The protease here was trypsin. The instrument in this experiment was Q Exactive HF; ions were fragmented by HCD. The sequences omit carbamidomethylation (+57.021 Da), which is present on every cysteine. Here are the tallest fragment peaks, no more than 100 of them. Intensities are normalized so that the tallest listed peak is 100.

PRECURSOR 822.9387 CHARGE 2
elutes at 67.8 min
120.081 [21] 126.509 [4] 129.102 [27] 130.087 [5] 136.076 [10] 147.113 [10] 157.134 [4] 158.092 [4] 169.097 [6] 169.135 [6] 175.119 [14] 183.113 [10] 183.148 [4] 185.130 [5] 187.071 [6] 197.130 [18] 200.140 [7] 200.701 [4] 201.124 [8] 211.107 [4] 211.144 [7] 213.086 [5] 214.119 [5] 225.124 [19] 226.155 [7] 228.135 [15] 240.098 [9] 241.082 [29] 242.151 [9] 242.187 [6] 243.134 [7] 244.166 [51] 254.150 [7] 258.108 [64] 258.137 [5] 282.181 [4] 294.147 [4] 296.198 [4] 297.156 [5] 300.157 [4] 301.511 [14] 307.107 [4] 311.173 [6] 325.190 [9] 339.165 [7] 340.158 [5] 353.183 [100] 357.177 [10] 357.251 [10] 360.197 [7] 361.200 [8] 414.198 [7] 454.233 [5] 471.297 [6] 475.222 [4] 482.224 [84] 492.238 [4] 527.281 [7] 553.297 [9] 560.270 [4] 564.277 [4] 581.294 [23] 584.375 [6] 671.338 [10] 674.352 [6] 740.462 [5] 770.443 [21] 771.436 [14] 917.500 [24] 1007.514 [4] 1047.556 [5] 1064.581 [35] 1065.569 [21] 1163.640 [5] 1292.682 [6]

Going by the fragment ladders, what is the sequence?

The precursor, m/z 822.9387 with charge state 2+, has neutral mass 1643.863 Da.

Beginning at water plus a proton (19.018), read the y ions from the C-terminus:
y1 147.113: +128.095 = K
y2 244.166: +97.053 = P
y3 357.251: +113.085 = L/I
y4 471.297: +114.046 = N
y5 584.375: +113.078 = L/I
y(n) 770.443: +186.068 = perhaps W, or A + D, or E + G (order unknown)
y(n) 917.500: +147.057 = F
y(n) 1064.581: +147.081 = F
y(n) 1163.640: +99.059 = V
y(n) 1292.682: +129.042 = E
Final y -> MH+: 352.19 = a gap, not read here

The b ladder begins at 1.007 (a proton) and is read from the N-terminus:
b(n) 225.124: +224.117 = a gap, not read here
b(n) 353.183: +128.059 = Q
b(n) 482.224: +129.041 = E
b(n) 581.294: +99.070 = V

That gives {224.117}QEVFF{186.068}LNLPK; these steps do not settle the rest. Any L could be I.

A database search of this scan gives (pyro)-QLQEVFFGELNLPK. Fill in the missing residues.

224.117: (pyro)-QL, 224.116 by calculation
186.068: GE, 186.064 by calculation
Whole peptide: calculated 1643.856 Da, measured 1643.863.

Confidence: confident
Ion assignments:
y1: 147.11
y2: 244.17
y3: 357.25
y4: 471.30
y5: 584.38
y7: 770.44
y8: 917.50
y9: 1064.58
y10: 1163.64
y11: 1292.68
b2: 225.12
b3: 353.18
b4: 482.22
b5: 581.29
y1-H2O: 129.10
y1-NH3: 130.09
y2-H2O: 226.16
y9-NH3: 1047.56
a2: 197.13
a3: 325.19
a4: 454.23
a5: 553.30
internal-LP-CO: 183.15
internal-GE: 187.07
internal-LN-CO: 200.14
internal-LP: 211.14
internal-LN: 228.14
internal-QE-H2O: 240.10
internal-LQ: 242.15
internal-EL: 243.13
internal-QE: 258.11
internal-GEL: 300.16
internal-QEV-H2O: 339.17
internal-QEV: 357.18
internal-GELN: 414.20
Imm-F: 120.08